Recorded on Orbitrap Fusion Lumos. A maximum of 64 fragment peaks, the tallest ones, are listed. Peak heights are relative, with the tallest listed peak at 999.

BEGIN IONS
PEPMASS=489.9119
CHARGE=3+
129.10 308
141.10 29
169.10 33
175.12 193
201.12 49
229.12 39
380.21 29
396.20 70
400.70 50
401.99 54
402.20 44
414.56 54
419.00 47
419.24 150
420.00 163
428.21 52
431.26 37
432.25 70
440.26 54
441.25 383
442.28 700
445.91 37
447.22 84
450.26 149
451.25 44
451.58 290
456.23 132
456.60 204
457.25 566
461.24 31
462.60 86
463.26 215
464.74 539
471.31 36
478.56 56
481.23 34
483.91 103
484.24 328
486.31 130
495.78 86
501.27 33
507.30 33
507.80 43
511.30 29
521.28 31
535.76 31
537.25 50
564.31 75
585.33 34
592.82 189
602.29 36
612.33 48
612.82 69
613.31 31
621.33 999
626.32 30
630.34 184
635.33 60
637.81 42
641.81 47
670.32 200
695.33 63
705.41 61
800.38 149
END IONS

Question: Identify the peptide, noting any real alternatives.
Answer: KGGHERPPS[Phospho]PGLR [high]

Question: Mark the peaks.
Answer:
mz,ion
169.10,b2-NH3
175.12,y1
380.21,b4
402.20,y7^2
428.21,y11^3
431.26,y8-H3PO4^2
442.28,y4
447.22,y12^3
457.25,precursor-H3PO4^3
464.74,b9-H3PO4^2
483.91,precursor-H2O^3
484.24,precursor-NH3^3
495.78,y9-H3PO4^2
511.30,y5-H3PO4
535.76,y9-H2O^2
564.31,y10-H3PO4^2
592.82,y11-H3PO4^2
621.33,y12-H3PO4^2
641.81,y11^2
670.32,y12^2
705.41,y7-H3PO4